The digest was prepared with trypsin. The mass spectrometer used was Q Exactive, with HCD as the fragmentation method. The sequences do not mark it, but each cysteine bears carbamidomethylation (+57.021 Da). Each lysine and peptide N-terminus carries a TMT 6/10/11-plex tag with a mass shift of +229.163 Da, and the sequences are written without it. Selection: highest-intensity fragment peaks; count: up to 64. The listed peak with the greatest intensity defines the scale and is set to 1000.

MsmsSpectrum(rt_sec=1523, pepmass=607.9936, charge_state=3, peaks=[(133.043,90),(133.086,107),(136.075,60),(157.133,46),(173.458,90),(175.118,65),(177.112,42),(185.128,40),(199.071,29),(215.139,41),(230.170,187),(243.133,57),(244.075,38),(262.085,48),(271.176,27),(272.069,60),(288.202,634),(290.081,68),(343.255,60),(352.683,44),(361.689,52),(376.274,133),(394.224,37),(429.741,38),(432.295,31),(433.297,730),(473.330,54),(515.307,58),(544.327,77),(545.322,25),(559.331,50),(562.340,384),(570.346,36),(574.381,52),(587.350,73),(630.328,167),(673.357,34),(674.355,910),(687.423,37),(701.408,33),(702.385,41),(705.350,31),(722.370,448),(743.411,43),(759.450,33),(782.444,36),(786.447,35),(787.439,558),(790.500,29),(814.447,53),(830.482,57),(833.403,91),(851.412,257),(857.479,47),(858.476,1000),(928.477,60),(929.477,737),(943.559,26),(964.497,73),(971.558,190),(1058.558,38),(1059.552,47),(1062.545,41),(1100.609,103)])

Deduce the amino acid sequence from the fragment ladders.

The precursor ion (m/z 607.9936, charge 3+) has a neutral mass of 1820.959 Da.

The y series goes from the C-terminus, and its starting value is water plus a proton (19.018):
y1 376.274: +357.256 = K(+229.16)
y2 433.297: +57.023 = G
y3 562.340: +129.043 = E
y4 722.370: +160.030 = C(+57.02)
y5 851.412: +129.042 = E
y6 964.497: +113.085 = L/I
How far from the last y ion to MH+? 857.47 = unidentified residues

b series, reading in from the N-terminus, initial value a proton (1.007):
b1 343.255: +342.248 = L/I with the terminal +229.16
b3 559.331: +216.076 = possibly D + T, or E + S (order not shown)
b4 674.355: +115.024 = D
b5 787.439: +113.084 = L/I
b6 858.476: +71.037 = A
b7 971.558: +113.082 = L/I
b8 1100.609: +129.051 = E

That gives L{216.076}DLALECEGK; these steps do not settle the rest. Any L could be I.

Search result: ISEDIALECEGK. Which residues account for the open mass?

216.076 = SE (calculated 216.075)
Calculated mass 1820.960 Da; observed 1820.959 Da.

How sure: near certain
Ion assignments:
  376.274 y1
  433.297 y2
  562.340 y3
  722.370 y4
  361.689 y4²⁺
  851.412 y5
  964.497 y6
  343.255 b1
  559.331 b3
  674.355 b4
  787.439 b5
  858.476 b6
  971.558 b7
  1100.609 b8
  544.327 y3-H2O
  705.350 y4-NH3
  352.683 y4-H2O²⁺
  833.403 y5-H2O
  759.450 a5
  830.482 a6
  943.559 a7
  157.133 int. IA-CO
  185.128 int. IA
  215.139 int. LE-CO
  243.133 int. LE
  262.085 int. EC-CO
  272.069 int. EC-H2O
  290.081 int. EC
  133.043 immonium C(cam)
  230.170 intact tag